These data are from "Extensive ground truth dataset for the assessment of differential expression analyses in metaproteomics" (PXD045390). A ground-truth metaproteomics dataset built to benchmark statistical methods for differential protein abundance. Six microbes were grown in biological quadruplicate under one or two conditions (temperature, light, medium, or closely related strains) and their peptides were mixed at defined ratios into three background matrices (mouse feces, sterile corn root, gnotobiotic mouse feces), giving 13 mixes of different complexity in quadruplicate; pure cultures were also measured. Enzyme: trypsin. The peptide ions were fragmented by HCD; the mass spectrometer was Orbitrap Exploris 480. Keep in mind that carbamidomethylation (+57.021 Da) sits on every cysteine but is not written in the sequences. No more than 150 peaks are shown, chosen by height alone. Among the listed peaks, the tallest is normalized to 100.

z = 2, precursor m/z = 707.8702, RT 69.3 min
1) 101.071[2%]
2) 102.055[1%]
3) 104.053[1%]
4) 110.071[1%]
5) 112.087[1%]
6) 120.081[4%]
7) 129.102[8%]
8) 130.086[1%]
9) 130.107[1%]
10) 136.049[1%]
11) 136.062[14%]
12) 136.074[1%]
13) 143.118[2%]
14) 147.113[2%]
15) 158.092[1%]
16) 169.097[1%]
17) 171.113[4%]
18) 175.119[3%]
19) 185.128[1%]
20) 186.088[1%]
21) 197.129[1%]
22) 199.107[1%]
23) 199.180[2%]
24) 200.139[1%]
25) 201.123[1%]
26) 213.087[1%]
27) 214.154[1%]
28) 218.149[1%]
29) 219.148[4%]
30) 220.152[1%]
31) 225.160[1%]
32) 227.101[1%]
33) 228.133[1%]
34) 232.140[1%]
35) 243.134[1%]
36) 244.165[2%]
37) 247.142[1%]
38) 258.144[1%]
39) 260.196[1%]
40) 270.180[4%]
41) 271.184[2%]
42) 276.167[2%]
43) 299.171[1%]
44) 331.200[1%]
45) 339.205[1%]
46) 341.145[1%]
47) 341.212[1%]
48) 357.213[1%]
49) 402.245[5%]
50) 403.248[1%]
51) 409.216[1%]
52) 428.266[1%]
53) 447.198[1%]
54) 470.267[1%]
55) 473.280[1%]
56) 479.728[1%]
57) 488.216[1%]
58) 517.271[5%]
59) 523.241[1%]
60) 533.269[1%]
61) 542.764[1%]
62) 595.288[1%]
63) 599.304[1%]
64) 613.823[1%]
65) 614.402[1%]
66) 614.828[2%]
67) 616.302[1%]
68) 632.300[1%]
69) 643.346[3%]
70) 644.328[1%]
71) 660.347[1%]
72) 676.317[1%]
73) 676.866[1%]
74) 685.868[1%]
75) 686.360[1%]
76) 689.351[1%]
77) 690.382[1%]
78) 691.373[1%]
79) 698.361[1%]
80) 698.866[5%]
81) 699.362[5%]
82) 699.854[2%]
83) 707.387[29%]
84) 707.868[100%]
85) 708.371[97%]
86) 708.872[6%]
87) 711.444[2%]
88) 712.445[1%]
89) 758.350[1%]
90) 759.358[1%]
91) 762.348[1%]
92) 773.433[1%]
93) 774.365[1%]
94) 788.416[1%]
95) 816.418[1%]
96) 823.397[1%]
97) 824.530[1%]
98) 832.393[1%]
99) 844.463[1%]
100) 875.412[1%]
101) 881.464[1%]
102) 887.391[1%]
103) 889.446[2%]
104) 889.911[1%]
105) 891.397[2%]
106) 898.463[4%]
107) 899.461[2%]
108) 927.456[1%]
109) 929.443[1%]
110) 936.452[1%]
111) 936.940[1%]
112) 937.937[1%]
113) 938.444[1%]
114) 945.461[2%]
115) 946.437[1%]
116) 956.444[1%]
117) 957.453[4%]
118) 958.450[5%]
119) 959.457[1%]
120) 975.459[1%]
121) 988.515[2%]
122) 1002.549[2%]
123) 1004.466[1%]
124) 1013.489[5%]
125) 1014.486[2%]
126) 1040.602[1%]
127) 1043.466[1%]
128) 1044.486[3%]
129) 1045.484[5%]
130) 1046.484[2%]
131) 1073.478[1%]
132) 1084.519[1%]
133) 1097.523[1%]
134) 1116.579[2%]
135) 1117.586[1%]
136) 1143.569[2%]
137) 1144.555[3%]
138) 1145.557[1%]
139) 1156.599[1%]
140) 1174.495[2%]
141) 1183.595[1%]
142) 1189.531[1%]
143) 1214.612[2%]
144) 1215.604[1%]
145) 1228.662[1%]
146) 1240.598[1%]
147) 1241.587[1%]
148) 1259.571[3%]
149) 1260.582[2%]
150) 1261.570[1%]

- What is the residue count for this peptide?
  Peptide length = 13 residues.

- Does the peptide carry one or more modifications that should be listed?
  No, nothing to report.

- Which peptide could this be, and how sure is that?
  EALREAIDDAVGR (confident)

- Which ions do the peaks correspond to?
  102.055: a(1)+, 112.087: R-NH3 immonium, 158.092: y(1)-NH3+, 175.119: y(1)+, 228.133: int AVG, 232.140: y(2)+, 402.245: y(4)+, 403.248: y(4)+ iso1, 470.267: b(4)+, 517.271: y(5)+, 542.764: b(10)++, 599.304: b(5)+, 632.300: y(6)+, 643.346: y(12)++, 698.866: parent-H2O++, 699.362: parent-H2O++ iso1, 707.868: parent++, 708.371: parent++ iso1, 708.872: parent++ iso2, 816.418: y(8)+, 898.463: b(8)+, 899.461: b(8)+ iso1, 927.456: y(9)-H2O+, 945.461: y(9)+, 1013.489: b(9)+, 1014.486: b(9)+ iso1, 1084.519: b(10)+, 1183.595: b(11)+, 1240.598: b(12)+
Looks chimeric with: VAVVSPTYGEYAR, 2+, precursor 706.36. Ions: 171.113: b(2)+, 270.180: b(3)+, 409.216: y(3)+, 758.350: y(6)+, 956.444: y(8)+